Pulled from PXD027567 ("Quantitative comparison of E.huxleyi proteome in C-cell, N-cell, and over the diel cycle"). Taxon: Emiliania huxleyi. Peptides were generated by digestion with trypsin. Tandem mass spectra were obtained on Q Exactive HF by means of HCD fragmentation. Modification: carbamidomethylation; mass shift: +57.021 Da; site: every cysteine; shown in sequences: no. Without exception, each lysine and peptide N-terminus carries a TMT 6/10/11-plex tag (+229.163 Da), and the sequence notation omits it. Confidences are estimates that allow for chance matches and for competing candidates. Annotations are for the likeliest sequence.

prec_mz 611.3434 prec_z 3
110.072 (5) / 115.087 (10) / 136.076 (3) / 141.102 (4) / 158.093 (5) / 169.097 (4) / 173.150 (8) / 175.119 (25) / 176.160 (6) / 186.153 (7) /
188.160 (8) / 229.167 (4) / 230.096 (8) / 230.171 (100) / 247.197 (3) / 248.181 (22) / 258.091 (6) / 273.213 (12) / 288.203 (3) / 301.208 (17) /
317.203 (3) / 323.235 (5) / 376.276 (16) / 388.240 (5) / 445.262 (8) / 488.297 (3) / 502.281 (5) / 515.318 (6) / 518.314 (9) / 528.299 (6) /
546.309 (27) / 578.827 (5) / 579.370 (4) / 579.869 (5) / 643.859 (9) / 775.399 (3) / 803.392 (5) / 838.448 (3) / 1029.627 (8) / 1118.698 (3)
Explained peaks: [(175.12, "y1 +R"), (323.24, "y3++ +LK"), (1029.63, "y7"), (515.32, "y7++"), (643.86, "y9++ +PC"), (301.21, "b1 +A"), (388.24, "b2 +S"), (445.26, "b3 +G"), (546.31, "b4 +T"), (803.39, "b6 +PC"), (158.09, "y1-NH3"), (528.30, "b4-H2O"), (273.21, "a1"), (518.31, "a4"), (775.40, "a6"), (230.17, "tag ion")]
Top hit: ASGTPCPASELKR - high
Modifications: only the fixed ones; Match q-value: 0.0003; Protein's organism: Emiliania huxleyi; Stretches of unproven order: P5-C6, P7-E10, L11-K12